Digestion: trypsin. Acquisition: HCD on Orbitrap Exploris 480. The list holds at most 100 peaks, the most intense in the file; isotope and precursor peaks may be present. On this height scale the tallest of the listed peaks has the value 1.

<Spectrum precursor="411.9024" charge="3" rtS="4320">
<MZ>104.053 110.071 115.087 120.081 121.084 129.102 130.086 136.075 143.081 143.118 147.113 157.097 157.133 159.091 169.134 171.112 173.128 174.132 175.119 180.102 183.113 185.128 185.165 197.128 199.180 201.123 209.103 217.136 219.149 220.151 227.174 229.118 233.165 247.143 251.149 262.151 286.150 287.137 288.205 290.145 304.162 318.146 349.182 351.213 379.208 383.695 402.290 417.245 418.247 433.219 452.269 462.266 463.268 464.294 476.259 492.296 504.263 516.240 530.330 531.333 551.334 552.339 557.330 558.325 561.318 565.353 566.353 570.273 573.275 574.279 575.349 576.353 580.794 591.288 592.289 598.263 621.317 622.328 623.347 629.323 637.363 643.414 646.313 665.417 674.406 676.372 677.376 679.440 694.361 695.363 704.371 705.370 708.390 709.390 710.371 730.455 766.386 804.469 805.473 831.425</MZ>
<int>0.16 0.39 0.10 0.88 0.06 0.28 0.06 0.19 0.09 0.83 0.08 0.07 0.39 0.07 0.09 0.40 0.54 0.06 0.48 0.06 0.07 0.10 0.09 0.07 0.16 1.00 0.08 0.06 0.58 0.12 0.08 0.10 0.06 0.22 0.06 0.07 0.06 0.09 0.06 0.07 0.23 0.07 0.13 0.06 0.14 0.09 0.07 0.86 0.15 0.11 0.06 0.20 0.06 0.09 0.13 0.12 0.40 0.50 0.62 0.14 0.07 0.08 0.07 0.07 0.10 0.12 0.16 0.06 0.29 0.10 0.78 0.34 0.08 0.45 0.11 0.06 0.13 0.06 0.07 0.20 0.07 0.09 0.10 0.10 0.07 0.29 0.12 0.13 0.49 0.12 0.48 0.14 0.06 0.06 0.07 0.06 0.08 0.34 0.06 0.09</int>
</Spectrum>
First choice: REFASLIIER (confidence 0.99)
Molecular formula: C55H92N16O16
Calculated monoisotopic mass: 1232.6877 Da
Error: -1.9 ppm
Explained intensity: 30%
Precursor neutral mass: 1232.685 Da
Residues whose order the peaks leave open: R1-E2, A4-S5
Annotated peaks:
120.08	F immonium
417.25	y3
530.33	y4
175.12	y1
704.37	b6
591.29	b5
573.28	b5-H2O
676.37	a6
304.16	y2
418.25	y3 isotope
705.37	b6 isotope
531.33	y4 isotope
677.38	a6 isotope
433.22	b3
592.29	b5 isotope
574.28	b5-H2O isotope
287.14	y2-NH3
643.41	y5
286.15	b2
121.08	F immonium isotope